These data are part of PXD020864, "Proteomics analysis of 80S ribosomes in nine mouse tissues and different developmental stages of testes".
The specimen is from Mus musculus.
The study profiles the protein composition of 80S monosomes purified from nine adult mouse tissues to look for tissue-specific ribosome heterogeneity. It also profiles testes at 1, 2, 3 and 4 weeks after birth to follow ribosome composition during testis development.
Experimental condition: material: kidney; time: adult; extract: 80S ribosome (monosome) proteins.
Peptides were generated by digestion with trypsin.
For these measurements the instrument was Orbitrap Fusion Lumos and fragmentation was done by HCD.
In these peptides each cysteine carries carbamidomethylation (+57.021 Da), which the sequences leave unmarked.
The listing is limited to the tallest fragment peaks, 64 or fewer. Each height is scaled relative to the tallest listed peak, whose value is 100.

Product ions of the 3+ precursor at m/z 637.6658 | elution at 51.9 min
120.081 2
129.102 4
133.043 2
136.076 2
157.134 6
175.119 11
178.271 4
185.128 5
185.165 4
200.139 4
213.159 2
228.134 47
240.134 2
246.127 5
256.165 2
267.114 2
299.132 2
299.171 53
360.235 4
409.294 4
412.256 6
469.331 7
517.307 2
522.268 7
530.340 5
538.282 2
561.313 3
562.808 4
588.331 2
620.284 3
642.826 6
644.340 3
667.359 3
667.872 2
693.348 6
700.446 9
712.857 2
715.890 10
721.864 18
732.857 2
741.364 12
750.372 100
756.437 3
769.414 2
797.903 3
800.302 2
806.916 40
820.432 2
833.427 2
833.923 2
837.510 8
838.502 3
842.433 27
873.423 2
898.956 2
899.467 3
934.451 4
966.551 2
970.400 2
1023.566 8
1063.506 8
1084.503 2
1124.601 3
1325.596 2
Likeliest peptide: (+43.01)-ALALGGTCTGEHGIGLGKR [0.85]
Mods: carbamylation on the N-terminus; Precursor mass error: -1.9 ppm; Share of listed intensity explained: 77%; Cleavages seen: 14 of 18; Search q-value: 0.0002
Assignments:
750.372 → y_15++
299.171 → b_3
228.134 → b_2
806.916 → y_16++
842.433 → y_17++
721.864 → y_14++
741.364 → y_15-H2O++
175.119 → y_1
700.446 → y_7
837.510 → y_8
1023.566 → y_10
412.256 → b_4
693.348 → y_13++
157.134 → int. LA-CO
642.826 → y_12++
185.128 → int. LA
530.340 → y_5
200.139 → a_2
360.235 → y_3
562.808 → y_11++
797.903 → y_16-H2O++
833.923 → y_17-NH3++
712.857 → y_14-H2O++
966.551 → y_9
833.427 → y_17-H2O++
133.043 → immonium C(cam)
538.282 → y_16+++